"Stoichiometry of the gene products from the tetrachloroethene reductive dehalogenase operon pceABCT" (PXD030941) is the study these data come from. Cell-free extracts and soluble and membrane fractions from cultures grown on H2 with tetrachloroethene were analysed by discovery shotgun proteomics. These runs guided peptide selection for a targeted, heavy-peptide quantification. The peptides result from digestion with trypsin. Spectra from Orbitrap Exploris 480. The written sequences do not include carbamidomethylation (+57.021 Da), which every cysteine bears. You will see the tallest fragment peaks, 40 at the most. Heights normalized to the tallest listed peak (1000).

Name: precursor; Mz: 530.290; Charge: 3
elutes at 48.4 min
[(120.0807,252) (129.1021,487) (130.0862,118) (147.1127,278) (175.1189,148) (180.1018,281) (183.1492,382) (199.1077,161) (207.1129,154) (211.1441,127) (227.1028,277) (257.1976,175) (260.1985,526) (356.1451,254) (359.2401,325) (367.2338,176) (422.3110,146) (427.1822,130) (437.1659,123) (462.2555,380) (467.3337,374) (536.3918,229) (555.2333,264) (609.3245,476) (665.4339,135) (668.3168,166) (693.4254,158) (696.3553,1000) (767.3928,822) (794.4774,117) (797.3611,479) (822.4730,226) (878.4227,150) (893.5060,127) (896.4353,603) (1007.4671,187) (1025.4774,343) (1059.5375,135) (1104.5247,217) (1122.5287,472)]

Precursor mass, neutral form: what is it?
With 1.00728 as the proton mass, (m/z − 1.00728) × 3 = 1587.848 Da.

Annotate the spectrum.
immonium F 120.0807
b2++ 129.1021
y1-NH3 130.0862
y1 147.1127
int. PI-CO 183.1492
int. PE-CO 199.1077
int. PI 211.1441
int. PE 227.1028
b2 257.1976
y2 260.1985
int. PEE 356.1451
int. PEEA 427.1822
int. SFSD 437.1659
y4 462.2555
b4 467.3337
y5 609.3245
a6 665.4339
b6 693.4254
y6 696.3553
y7 767.3928
a7 794.4774
b7 822.4730
y8-H2O 878.4227
b8 893.5060
y8 896.4353
y9-H2O 1007.4671
y9 1025.4774
y10-H2O 1104.5247
y10 1122.5287

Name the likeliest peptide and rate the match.
KKPIPEEASFSDLK (confidence 0.99)

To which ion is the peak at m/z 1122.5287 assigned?
m/z 1122.5287 represents y10, namely the last 10 residues (PEEASFSDLK), charge 1+.